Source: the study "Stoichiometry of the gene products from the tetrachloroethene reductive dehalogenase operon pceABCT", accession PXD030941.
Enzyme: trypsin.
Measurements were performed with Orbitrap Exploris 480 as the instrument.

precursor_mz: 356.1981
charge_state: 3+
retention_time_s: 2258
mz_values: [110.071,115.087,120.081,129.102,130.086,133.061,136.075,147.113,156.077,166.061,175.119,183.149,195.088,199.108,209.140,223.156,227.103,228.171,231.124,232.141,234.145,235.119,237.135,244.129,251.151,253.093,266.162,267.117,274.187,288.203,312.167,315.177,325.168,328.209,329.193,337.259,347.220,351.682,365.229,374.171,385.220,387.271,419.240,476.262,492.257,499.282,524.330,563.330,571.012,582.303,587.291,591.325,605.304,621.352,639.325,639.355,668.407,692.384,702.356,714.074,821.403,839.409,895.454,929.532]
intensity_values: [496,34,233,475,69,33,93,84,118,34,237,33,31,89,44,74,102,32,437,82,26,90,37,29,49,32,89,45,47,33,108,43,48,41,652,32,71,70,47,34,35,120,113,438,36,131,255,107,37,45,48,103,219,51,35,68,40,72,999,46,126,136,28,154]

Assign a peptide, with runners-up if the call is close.
- VKHPEFPGR - secure

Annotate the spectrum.
702.356 -> y6+; 329.193 -> y3+; 110.071 -> imm H; 476.262 -> y4+; 175.119 -> y1+; 120.081 -> imm F; 605.304 -> y5+; 839.409 -> y7+; 821.403 -> y7-H2O+; 312.167 -> y3-NH3+; 563.330 -> a5+; 591.325 -> b5+; 227.103 -> internal PE; 235.119 -> internal HP; 266.162 -> internal KH; 199.108 -> internal PE-CO; 232.141 -> y2+; 347.220 -> b3-H2O+; 351.682 -> y6++; 587.291 -> y5-H2O+; 365.229 -> b3+; 492.257 -> internal KHPE; 374.171 -> internal PEF; 228.171 -> b2+

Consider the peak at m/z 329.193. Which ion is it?
The m/z 329.193 peak is y3+, meaning the last 3 residues (PGR), charge 1+.

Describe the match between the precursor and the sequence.
Calculation gives m/z 356.1979, hence an error of +0.5 ppm.